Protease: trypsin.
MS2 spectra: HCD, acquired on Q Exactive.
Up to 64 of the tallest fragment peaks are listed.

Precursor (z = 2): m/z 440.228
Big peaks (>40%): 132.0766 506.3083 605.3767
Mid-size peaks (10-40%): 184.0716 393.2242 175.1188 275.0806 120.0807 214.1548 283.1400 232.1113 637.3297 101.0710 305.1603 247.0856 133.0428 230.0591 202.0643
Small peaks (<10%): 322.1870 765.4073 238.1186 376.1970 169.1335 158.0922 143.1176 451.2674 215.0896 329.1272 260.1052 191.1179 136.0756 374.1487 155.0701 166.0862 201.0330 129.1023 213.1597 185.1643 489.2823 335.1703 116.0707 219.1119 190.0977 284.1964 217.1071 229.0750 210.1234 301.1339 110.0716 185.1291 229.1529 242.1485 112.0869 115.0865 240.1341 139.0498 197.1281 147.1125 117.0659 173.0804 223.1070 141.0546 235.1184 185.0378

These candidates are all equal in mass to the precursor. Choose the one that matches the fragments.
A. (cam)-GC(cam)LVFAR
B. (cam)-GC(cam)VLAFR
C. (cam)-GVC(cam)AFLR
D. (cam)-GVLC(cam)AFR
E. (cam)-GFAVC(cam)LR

Candidate B: (cam)-GC(cam)VLAFR.

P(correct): 0.90
Assignments:
506.3083 y4+
605.3767 y5+
393.2242 y3+
175.1188 y1+
275.0806 b2+
120.0807 F immonium
232.1113 C(cam)V-CO internal
305.1603 y2-NH3+
247.0856 a2+
133.0428 C(cam) immonium
322.1870 y2+
765.4073 y6+
376.1970 y3-NH3+
158.0922 y1-NH3+
260.1052 C(cam)V internal
191.1179 AF-CO internal
374.1487 b3+
213.1597 VL internal
185.1643 VL-CO internal
489.2823 y4-NH3+
219.1119 AF internal
284.1964 VLA internal
185.1291 LA internal
112.0869 R-NH3 immonium